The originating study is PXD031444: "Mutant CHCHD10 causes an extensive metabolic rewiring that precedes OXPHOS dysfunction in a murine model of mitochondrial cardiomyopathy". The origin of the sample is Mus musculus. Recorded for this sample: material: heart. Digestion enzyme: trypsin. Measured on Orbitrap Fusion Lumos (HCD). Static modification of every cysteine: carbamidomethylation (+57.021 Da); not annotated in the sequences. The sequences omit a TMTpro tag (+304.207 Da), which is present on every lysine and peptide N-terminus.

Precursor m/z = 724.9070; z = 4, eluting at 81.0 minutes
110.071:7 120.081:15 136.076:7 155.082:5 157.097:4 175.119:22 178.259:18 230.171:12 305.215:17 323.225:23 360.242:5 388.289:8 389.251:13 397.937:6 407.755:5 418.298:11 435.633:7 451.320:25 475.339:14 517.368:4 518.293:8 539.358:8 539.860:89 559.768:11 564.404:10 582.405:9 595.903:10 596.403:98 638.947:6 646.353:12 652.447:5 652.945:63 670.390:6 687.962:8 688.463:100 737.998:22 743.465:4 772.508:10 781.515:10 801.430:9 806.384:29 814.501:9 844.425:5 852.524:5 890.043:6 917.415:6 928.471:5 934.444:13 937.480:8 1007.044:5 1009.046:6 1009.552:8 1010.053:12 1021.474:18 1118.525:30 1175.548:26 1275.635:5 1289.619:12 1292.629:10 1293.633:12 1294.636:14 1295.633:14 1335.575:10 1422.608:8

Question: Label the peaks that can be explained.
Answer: y1 +R 175.119, y3 +TI 389.251, y4 +E 518.293, y5 +Q 646.353, y6 +C 806.384, y7 +Q 934.444, y8 +S 1021.474, y9 +P 1118.525, y9++ 559.768, y10 +G 1175.548, y11 +C 1335.575, y12 +S 1422.608, b1 +L 418.298, b2 +V 517.368, b3++ +K 475.339, b4++ +E 539.860, b5++ +I 596.403, b6++ +I 652.945, b7++ +A 688.463, b8++ +V 737.998, b9++ +S 781.515, b11++ +CG 890.043, y7-NH3 917.415, b9-H2O++ 772.508, b10-H2O++ 852.524, GP internal 155.082, tag ion 305.215

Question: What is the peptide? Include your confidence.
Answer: LVKEIIAVSCGPSQCQETIR, probability 0.99

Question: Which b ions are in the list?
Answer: b1, b2, b3, b4, b5, b6, b7, b8, b9 and b11.

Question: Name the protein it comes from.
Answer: Electron transfer flavoprotein subunit beta (Etfb, Q9DCW4), residues 57 to 76; the same sequence is also encoded elsewhere (other genes: 1).

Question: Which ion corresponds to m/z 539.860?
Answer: The peak at m/z 539.860 is assigned to b4++, which represents the first 4 residues (LVKE), charge 2+.

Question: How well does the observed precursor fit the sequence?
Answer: By calculation the m/z is 724.9025, which means an error of +6.3 ppm.